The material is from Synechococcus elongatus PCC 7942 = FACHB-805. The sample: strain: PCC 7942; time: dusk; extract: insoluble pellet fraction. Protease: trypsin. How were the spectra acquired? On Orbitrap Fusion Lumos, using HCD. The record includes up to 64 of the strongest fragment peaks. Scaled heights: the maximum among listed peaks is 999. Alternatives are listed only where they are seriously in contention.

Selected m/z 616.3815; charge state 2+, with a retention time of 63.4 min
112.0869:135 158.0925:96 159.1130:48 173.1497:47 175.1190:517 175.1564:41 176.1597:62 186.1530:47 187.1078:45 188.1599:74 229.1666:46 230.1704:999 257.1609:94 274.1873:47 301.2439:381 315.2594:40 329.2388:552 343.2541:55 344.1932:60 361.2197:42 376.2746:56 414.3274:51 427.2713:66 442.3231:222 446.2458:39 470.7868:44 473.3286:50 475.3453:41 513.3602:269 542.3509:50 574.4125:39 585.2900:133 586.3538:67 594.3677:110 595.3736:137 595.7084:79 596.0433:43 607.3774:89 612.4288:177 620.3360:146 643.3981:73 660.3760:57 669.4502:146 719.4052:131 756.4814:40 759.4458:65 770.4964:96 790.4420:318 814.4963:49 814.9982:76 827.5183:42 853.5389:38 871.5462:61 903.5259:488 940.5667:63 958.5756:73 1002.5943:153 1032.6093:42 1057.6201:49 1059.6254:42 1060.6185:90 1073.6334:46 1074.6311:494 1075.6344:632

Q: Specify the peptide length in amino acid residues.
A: 10 residues in total.

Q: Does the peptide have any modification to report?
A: Affirmative: a TMT 6/10/11-plex tag on the N-terminus.

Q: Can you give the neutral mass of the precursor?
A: The expression (m/z − 1.00728) × 2 evaluates to 1230.748 Da.

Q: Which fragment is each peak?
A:
cleaved tag 230.17
b1 329.24
y1 175.12
y9 903.53
a1 301.24
y8 790.44
b3 513.36
b2 442.32
b4 612.43
b5 669.45
y6 620.34
immonium R-NH3 112.09
y7 719.41
b6 770.50
y1-NH3 158.09
y2-NH3 257.16
precursor-H2O(2+) 607.38
b8 958.58
b8-H2O 940.57
b7 871.55
y3-NH3 344.19
a2 414.33
int(SV-CO) 159.11
y2 274.19
int(SV) 187.11
y3 361.22
b7-H2O 853.54

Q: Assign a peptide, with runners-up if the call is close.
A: [TMT6plex]-VIAVGTTSVR - near certain

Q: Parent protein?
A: S-adenosylmethionine:tRNA ribosyltransferase-isomerase (queA, Q31KP1), residues 262 to 271 (other genes whose proteins hold it: 1).

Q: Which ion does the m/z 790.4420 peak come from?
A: At m/z 790.4420: y8, corresponding to the last 8 residues (AVGTTSVR), charge 1+.

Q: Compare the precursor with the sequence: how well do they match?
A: Calculation gives m/z 616.3822, hence an error of -1.2 ppm.